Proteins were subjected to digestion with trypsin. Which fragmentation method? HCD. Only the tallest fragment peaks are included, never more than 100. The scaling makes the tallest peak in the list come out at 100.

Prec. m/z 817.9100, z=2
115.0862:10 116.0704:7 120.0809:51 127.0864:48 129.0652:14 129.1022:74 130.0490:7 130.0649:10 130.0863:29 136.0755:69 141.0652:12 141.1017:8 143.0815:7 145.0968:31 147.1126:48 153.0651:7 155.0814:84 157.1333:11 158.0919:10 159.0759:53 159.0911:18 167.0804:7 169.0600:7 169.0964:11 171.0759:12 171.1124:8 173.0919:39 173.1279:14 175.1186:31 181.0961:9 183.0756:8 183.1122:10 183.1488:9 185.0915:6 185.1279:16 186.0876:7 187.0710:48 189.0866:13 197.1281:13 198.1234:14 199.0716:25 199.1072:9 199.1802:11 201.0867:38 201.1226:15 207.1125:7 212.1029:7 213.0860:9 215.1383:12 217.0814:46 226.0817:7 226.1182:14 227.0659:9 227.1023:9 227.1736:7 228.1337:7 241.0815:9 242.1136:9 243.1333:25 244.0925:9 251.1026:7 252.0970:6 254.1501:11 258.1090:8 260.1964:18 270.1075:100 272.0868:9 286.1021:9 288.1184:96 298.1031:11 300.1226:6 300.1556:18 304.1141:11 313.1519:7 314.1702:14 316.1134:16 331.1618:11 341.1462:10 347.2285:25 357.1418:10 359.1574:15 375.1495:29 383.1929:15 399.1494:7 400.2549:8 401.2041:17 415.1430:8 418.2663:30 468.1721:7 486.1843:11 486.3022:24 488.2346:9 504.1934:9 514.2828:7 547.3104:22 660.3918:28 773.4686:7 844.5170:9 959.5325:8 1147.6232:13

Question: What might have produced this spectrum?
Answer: ATDAESTDAILEASLK (0.99)

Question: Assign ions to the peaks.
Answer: 270.1075 = b3-H2O+ | 288.1184 = b3+ | 155.0814 = b2-H2O+ | 129.1022 = y1-H2O+ | 147.1126 = y1+ | 173.0919 = b2+ | 145.0968 = a2+ | 418.2663 = y4+ | 375.1495 = internal STDA | 130.0863 = y1-NH3+ | 660.3918 = y6+ | 347.2285 = y3+ | 547.3104 = y5+ | 260.1964 = y2+ | 300.1556 = internal DAI | 401.2041 = internal TDAI | 316.1134 = internal DAE | 359.1574 = b4+ | 314.1702 = internal LEA | 1147.6232 = y11+ | 304.1141 = internal STD | 331.1618 = a4+ | 298.1031 = internal DAE-H2O | 341.1462 = b4-H2O+ | 286.1021 = internal STD-H2O | 844.5170 = y8+ | 959.5325 = y9+ | 400.2549 = y4-H2O+ | 773.4686 = y7+

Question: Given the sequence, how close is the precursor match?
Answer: The theoretical value, m/z 817.9096, yields a relative error of +0.5 ppm.

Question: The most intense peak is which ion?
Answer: You are looking at b3-H2O+ at m/z 270.1075, which corresponds to the first 3 residues (ATD), charge 1+ after loss of water.

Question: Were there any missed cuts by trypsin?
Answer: Missed cleavages: none.